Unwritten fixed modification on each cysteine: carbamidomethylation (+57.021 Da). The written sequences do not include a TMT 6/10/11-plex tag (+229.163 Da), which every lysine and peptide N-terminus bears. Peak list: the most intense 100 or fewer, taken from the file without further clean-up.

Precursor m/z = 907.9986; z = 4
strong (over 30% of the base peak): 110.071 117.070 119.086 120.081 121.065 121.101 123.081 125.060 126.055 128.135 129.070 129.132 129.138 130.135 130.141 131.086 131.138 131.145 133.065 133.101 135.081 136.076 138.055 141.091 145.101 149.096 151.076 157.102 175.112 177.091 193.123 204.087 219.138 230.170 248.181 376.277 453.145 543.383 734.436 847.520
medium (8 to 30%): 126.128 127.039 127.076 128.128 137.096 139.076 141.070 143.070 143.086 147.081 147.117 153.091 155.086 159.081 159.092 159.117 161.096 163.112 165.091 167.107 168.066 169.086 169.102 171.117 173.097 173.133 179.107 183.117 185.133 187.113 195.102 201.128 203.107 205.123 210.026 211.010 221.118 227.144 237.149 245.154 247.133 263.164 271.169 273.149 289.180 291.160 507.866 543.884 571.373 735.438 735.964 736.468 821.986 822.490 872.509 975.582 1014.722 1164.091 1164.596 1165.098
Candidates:
1) IVEYLQSYDEITAMTGDGVNDAPALKK, highly likely
Modified residues: only the fixed ones | Molecular formula: C153[13C]12H265N34[15N]3O51S | Monoisotopic mass: 3627.9315 Da | Mass error: +9.3 ppm | Backbone bonds with an ion: 10 of 26 | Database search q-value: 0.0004 | From protein: Sarcoplasmic/endoplasmic reticulum calcium ATPase 1 (Atp2a1, Q8R429) | Measured neutral mass: 3627.965 Da | Order not shown by the fragments: I1-E3, S7-M14, G16-D17, G18-D21, P23-K26
Matched peaks: y1 = 376.277, y5 = 1014.722, y5++ = 507.866, y6++ = 543.383, y10++ = 735.964, y12++ = 821.986, y13++ = 872.509, b3 = 571.373, b4 = 734.436, b5 = 847.520, b6 = 975.582, Y immonium = 136.076, reporter ion = 126.128, reporter ion = 128.128, reporter ion = 128.135, reporter ion = 129.132, reporter ion = 129.138, reporter ion = 130.135, reporter ion = 130.141, reporter ion = 131.138, reporter ion = 131.145, y6++ M+1 = 543.884, b4 M+1 = 735.438, y10++ M+1 = 736.468, y12++ M+1 = 822.490

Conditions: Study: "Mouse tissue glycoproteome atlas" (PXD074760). The sample derives from Mus musculus. This study builds a tissue-resolved N-glycoproteome and proteome atlas of adult male and female C57BL/6N mice across 19 tissues to find sex-linked glycosylation differences. For each tissue, digests from five male and five female mice plus a pooled reference were TMT11plex-labelled, then analysed as HILIC-enriched glycopeptide and unenriched peptide fractions. Conditions of this sample: strain: C57BL/6N; material: small intestine; extract: glycopeptide enriched (ZIC-HILIC); sex: 5 male and 5 female mice plus pooled reference in one TMT set. Enzymatic digestion was performed using trypsin. MS/MS on Orbitrap Exploris 240, fragmentation by HCD.